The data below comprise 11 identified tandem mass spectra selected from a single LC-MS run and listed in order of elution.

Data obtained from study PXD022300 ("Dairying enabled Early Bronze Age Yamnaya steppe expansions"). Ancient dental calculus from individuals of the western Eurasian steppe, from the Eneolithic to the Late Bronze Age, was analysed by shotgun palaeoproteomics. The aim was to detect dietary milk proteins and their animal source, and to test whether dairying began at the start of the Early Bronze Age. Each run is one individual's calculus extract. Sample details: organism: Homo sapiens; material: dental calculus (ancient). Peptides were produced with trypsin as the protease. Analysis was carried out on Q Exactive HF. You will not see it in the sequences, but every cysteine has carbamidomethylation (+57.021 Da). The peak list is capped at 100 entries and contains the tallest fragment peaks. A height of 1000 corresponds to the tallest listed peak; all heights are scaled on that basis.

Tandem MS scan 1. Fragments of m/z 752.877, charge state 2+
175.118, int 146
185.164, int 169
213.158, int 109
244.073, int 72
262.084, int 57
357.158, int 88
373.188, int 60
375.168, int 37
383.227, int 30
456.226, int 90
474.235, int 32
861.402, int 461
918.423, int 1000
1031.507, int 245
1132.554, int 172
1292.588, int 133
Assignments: y1 +R 175.12 | y8 861.40 | y9 +G 918.42 | y10 +L 1031.51 | y11 +T 1132.55 | y12 +C 1292.59 | b2 +IV 213.16 | b3 +C 373.19 | b4 +T 474.24 | b4-H2O 456.23 | a2 185.16 | internal CT-H2O 244.07 | internal CT 262.08 | internal CTL-H2O 357.16 | internal CTL 375.17
Peptide call: IVCTLGPSANTTDR 90%
PTMs: only the fixed ones

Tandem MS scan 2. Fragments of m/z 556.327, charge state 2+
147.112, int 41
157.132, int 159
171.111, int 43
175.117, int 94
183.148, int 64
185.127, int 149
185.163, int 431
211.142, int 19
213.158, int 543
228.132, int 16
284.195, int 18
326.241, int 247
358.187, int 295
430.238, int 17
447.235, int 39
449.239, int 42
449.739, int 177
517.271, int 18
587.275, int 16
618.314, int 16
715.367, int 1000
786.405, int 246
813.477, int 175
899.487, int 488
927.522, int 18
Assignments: y1 +R 175.12 | y4 +PAS 430.24 | y5 +S 517.27 | y6 +T 618.31 | y7 +P 715.37 | y7 2+ 358.19 | y8 +A 786.41 | y9 +L 899.49 | b2 +IV 213.16 | b3 +L 326.24 | a2 185.16 | internal LA-CO 157.13 | internal LA 185.13 | internal VLA 284.20
Peptide call: IVLAPTSPASR 99%
PTMs: none

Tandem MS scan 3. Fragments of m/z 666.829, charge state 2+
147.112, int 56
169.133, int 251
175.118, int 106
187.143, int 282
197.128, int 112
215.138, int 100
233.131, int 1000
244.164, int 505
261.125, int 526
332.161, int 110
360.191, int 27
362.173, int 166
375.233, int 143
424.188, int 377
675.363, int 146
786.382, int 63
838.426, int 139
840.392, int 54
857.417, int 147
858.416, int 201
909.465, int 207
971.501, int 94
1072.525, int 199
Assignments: y1 +K 147.11 | y2 +P 244.16 | y7 675.36 | y8 +Y 838.43 | y9 +A 909.47 | y10 +Y 1072.53 | b2 +M[Oxidation]L 261.13 | b3 +Y 424.19 | b2-CH4SO 197.13 | b3-CH4SO 360.19 | a2 233.13
Peptide call: M[Oxidation]LYAYSSASVPK 99%
PTMs: oxidation on M1

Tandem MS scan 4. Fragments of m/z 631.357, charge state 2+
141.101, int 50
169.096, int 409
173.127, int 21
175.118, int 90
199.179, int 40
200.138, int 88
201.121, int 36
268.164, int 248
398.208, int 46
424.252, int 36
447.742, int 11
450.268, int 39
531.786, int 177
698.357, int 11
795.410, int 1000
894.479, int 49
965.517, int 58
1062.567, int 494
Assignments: y1 +R 175.12 | y6 698.36 | y7 +P 795.41 | y7 2+ 398.21 | y8 +V 894.48 | y8 2+ 447.74 | y9 +A 965.52 | y10 +P 1062.57 | y10 2+ 531.79 | b2 +AK 200.14 | b5-NH3 450.27 | internal PA-CO 141.10 | internal PA 169.10 | internal PAV 268.16
Peptide call: AKPAVPFGGVYR 99%
PTMs: none

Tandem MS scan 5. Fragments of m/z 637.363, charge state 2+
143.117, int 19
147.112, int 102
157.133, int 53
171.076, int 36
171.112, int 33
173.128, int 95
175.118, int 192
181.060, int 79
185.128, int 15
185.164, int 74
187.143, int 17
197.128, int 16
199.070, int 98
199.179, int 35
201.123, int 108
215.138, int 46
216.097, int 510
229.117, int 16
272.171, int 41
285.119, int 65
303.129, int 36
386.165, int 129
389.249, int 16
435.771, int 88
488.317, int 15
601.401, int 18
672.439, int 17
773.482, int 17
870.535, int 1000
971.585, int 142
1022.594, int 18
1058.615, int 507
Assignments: y1 +R 175.12 | y3 +LT 389.25 | y4 +V 488.32 | y5 +L 601.40 | y6 +A 672.44 | y7 +T 773.48 | y8 +P 870.54 | y8 2+ 435.77 | y9 +T 971.59 | y10 +S 1058.62 | b2 +SQ 216.10 | b3 +S 303.13 | b2-NH3 199.07 | b3-H2O 285.12 | b4-H2O 386.17 | internal AL-CO 157.13 | internal AL 185.13 | internal LT-CO 187.14 | internal LT-H2O 197.13 | internal LT 215.14
Peptide call: SQSTPTALVLTR 99%
PTMs: none

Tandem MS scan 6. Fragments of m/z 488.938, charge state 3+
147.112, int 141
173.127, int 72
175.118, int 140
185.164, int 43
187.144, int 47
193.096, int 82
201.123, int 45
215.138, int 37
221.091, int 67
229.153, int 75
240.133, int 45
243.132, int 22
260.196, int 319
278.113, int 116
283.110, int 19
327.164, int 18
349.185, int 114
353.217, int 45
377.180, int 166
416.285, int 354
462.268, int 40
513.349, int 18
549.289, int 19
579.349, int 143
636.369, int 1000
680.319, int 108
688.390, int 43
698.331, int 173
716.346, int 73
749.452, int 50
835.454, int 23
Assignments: y1 +K 147.11 | y2 +I 260.20 | y4 +GV 416.29 | y5 +Y 579.35 | y6 +G 636.37 | y7 +L 749.45 | b6 716.35 | b2-H2O 240.13 | b3-H2O 353.22 | b6-H2O 698.33 | internal SL-CO 173.13 | internal GY-CO 193.10 | internal SL 201.12 | internal IE-CO 215.14 | internal GY 221.09 | internal IE 243.13 | internal GYG 278.11 | internal GYGV 377.18
Peptide call: EKIEESLGYGVIK 99%
PTMs: none

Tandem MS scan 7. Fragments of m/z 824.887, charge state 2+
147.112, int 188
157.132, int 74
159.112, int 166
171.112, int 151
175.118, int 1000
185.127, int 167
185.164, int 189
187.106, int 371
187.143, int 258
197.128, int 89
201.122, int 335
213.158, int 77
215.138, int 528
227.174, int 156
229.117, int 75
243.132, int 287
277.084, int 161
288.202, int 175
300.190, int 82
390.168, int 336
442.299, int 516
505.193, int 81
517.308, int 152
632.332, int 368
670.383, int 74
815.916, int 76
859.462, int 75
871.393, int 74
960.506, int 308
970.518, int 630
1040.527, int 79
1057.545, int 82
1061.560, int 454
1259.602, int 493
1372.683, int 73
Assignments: y1 +R 175.12 | y2 +L 288.20 | y8 970.52 | y9 +S 1057.55 | y11 +DS 1259.60 | y12 +L 1372.68 | b2 +M[Oxidation]E 277.08 | b3 +L 390.17 | b4 +D 505.19 | y9-NH3 1040.53
Peptide call: M[Oxidation]ELDSSPVEIDELR 99%
PTMs: oxidation on M1

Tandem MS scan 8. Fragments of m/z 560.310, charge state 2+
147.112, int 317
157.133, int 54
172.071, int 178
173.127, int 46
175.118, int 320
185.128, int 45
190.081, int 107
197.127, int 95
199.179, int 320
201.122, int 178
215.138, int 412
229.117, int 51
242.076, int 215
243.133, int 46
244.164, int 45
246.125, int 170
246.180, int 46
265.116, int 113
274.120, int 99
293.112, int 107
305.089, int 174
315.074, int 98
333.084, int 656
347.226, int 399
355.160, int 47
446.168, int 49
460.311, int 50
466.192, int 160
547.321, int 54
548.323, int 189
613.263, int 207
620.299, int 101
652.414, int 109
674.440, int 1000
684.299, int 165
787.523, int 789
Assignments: y1 +K 147.11 | y2 +V 246.18 | y3 +T 347.23 | y4 +I 460.31 | y6 +LT 674.44 | y7 +L 787.52 | b3 +DGC 333.08 | b4 +L 446.17 | b3-H2O 315.07 | a3 305.09 | internal TV-CO 173.13 | internal LT-H2O 197.13 | internal TV 201.12 | internal LT 215.14 | internal CL-CO 246.13 | internal CL 274.12
Peptide call: DGCLLTITVK 99%
PTMs: only the fixed ones

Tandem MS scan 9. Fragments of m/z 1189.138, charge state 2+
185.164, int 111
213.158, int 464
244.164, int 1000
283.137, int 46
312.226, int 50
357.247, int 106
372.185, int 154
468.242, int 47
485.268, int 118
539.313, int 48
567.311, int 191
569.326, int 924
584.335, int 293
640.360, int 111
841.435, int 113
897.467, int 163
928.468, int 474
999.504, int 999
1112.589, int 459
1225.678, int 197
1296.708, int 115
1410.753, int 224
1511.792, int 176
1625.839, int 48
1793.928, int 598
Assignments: y2 +PK 244.16 | y3 +I 357.25 | y5 +PD 569.33 | y6 +A 640.36 | y8 +SN 841.44 | y9 +S 928.47 | y10 +A 999.50 | y11 +I 1112.59 | y12 +L 1225.68 | y13 +A 1296.71 | y14 +N 1410.75 | y15 +T 1511.79 | y16 +N 1625.84 | y18 +PA 1793.93 | y18 2+ 897.47 | b2 +VL 213.16 | b3 +V 312.23 | b6 +TGN 584.34 | b6-NH3 567.31 | a2 185.16 | internal NPA 283.14 | internal VTGN 372.19
Peptide call: VLVTGNPANTNALIASSNAPDIPK 99%
PTMs: none

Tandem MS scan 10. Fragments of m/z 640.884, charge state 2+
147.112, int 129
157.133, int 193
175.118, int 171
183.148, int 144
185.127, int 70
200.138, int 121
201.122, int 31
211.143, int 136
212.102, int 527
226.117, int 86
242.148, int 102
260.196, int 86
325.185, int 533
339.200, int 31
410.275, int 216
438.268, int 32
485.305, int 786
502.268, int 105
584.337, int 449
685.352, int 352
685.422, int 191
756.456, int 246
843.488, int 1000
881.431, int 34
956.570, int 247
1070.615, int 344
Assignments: y1 +K 147.11 | y2 +L 260.20 | y4 +PQ 485.31 | y6 +SL 685.42 | y7 +A 756.46 | y8 +S 843.49 | y9 +I 956.57 | y10 +N 1070.62 | y11 2+ +P 584.34 | b2 +LP 211.14 | b3 +N 325.19 | b4 +I 438.27 | a2 183.15 | a4 410.28 | internal IS 201.12 | internal PN 212.10 | internal PQ 226.12 | internal QL 242.15 | internal LPQ 339.20
Peptide call: LPNISASLPQLK 99%
PTMs: none

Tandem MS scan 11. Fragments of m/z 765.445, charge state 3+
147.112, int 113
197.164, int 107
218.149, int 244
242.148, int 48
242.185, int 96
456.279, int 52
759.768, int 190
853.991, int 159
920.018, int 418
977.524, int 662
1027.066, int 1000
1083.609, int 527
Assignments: y1 +K 147.11 | y2 +A 218.15 | y15 2+ 920.02 | y16 2+ +D 977.52 | y17 2+ +V 1027.07 | y18 2+ +L 1083.61 | b2 +KL 242.19 | b4 +VD 456.28 | b14 2+ 853.99 | p-NH3 3+ 759.77
Peptide call: KLVDTWLRPLLEIEIEQAK 90%
PTMs: none